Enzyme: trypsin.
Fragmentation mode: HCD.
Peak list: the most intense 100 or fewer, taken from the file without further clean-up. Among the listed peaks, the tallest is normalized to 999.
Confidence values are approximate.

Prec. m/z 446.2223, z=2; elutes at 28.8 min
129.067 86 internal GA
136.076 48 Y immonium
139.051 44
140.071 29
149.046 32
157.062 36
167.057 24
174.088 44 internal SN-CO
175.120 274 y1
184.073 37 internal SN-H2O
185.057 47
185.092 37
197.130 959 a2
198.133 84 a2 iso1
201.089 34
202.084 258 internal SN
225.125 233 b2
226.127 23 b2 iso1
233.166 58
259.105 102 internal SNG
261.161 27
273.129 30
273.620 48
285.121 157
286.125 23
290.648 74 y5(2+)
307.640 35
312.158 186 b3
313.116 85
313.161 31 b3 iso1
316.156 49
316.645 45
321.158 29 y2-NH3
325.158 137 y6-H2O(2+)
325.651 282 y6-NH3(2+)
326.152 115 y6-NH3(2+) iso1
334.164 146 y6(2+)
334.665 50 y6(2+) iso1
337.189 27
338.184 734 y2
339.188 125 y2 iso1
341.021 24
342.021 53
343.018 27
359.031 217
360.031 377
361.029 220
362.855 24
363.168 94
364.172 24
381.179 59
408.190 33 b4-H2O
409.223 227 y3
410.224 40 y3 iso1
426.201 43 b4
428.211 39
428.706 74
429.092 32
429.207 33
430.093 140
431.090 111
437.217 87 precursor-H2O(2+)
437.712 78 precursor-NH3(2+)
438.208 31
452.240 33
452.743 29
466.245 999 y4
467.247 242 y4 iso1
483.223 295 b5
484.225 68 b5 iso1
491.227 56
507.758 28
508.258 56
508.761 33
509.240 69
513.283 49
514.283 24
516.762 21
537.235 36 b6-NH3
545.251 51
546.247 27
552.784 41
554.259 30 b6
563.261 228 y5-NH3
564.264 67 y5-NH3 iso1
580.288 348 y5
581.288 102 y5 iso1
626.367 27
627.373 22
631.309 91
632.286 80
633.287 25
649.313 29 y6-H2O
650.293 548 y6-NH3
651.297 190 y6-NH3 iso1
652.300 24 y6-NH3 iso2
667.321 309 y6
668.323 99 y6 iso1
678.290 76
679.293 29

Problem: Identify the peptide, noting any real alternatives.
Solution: [Gln->pyro-Glu]-QISNGAYR
Reliability: 99%

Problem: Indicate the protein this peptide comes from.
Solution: NUAK family SNF1-like kinase 2 (NUAK2, Q9H093), residues 261 to 268.